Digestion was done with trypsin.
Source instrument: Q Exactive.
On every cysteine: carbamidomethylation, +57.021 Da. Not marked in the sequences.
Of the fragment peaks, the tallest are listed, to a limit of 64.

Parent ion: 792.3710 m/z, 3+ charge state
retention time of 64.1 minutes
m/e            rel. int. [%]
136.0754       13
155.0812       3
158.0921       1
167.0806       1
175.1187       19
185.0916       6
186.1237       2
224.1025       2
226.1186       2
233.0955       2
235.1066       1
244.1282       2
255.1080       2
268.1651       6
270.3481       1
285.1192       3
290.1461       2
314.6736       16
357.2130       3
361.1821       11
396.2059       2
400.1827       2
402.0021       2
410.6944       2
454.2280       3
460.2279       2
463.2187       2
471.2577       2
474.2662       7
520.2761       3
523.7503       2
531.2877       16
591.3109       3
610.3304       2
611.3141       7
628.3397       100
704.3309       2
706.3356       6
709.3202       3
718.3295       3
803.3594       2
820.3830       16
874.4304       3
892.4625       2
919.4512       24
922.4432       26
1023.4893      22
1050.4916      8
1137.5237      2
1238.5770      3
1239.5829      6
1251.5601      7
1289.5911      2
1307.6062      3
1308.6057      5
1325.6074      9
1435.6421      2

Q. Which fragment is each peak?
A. y1 +R at 175.12 | y2 +D at 290.15 | y3 +A at 361.18 | y4 +I at 474.27 | y5 +G at 531.29 | y6 +P at 628.34 | y6(2+) at 314.67 | y7(2+) +Y at 396.21 | y8 +M at 922.44 | y9 +T at 1023.49 | y12 +GGT at 1238.58 | y13 +S at 1325.61 | b2 +KD at 244.13 | b3 +L at 357.21 | b4 +Y at 520.28 | b5 +A at 591.31 | b6 +N(deam) at 706.34 | b7 +N at 820.38 | b7(2+) at 410.69 | b8 +V at 919.45 | b8(2+) at 460.23 | b9 +M at 1050.49 | b10 +S at 1137.52 | b12 +GG at 1251.56 | y1-NH3 at 158.09 | y6-H2O at 610.33 | y6-NH3 at 611.31 | y13-H2O at 1307.61 | b2-H2O at 226.12 | b7-NH3 at 803.36 | b14-H2O at 1435.64 | b14-H2O(2+) at 718.33 | PG internal at 155.08 | TM internal at 233.10 | YA internal at 235.11 | PGI internal at 268.17 | AN(deam)NV internal at 400.18 | PGIAD internal at 454.23 | DLYA internal at 463.22 | imm. Y at 136.08

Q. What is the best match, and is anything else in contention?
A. KDLYAN(deam)NVMSGGTTMYPGIADR (90%) / KDLYANN(deam)VMSGGTTMYPGIADR (10%)

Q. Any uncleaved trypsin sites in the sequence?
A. The enzyme failed to cut after K1, giving a count of 1.